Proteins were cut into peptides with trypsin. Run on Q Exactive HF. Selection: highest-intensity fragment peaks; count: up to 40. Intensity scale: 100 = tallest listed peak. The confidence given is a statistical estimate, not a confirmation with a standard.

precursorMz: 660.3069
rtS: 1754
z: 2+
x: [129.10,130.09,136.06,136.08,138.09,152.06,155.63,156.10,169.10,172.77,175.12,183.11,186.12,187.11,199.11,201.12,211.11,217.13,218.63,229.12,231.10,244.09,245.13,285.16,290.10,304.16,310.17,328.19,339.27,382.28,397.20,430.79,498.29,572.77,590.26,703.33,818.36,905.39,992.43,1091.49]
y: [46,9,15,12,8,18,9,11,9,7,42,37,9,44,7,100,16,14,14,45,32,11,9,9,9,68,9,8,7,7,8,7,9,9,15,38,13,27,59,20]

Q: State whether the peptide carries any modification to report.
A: No, there is none to report.

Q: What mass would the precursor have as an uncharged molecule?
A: 1318.599 Da; that is (m/z − 1.00728) times 2.

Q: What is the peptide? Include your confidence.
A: EVVSSDLNGDER
Estimated confidence: 99%

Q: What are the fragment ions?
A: int. VS-H2O 169.10, y1 175.12, int. VS 187.11, a2 201.12, b2-H2O 211.11, b2 229.12, int. SSD 290.10, y2 304.16, b3-H2O 310.17, b3 328.19, b4-H2O 397.20, y5 590.26, y6 703.33, y7 818.36, y8 905.39, y9 992.43, y10 1091.49

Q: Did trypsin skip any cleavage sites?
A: No missed sites.

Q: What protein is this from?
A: Glyceraldehyde-3-phosphate dehydrogenase (ALT_6123, A0AAN4PME7, Aspergillus lentulus), residues 281 to 292 (other genes whose proteins hold it: 1).

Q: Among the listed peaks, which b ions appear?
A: b2 and b3.

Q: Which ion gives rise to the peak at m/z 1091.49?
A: m/z: 1091.49 | Ion: y10 | Description: the last 10 residues (VSSDLNGDER), charge 1+